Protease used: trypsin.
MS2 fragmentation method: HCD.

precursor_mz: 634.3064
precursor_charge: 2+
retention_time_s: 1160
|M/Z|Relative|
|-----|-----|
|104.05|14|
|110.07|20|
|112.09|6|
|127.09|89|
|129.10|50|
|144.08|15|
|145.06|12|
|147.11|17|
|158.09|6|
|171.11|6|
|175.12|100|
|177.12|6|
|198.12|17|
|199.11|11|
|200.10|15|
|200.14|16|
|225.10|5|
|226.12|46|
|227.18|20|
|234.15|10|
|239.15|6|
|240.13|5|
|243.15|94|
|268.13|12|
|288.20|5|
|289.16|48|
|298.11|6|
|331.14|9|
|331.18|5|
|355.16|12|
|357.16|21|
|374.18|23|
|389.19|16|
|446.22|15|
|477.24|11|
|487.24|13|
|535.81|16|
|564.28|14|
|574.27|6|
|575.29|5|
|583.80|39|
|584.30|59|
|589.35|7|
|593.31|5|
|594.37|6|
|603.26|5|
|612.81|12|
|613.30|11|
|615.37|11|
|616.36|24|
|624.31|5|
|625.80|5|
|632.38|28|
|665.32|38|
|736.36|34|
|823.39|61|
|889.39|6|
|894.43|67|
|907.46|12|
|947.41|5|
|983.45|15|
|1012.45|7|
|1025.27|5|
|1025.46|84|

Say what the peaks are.
y1 (175.12), b2 (243.15), y10 (1025.46), y9 (894.43), y8 (823.39), b2-NH3 (226.12), y6 (665.32), y7 (736.36), b3 (374.18), b3-NH3 (357.16), y5 (564.28), M immonium (104.05), y4 (477.24), y1-NH3 (158.09), R-NH3 immonium (112.09), internal-KMA (331.18)

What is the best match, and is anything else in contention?
* (carb)-AKMASATSSSQR | 99%

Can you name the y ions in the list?
y1, y4, y5, y6, y7, y8, y9 and y10.

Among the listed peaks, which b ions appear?
b2 and b3.

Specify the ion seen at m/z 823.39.
m/z 823.39 is identified as y8, representing the last 8 residues (SATSSSQR), charge 1+.

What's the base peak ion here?
At m/z 175.12 the ion is y1, which denotes the last residue (R), charge 1+.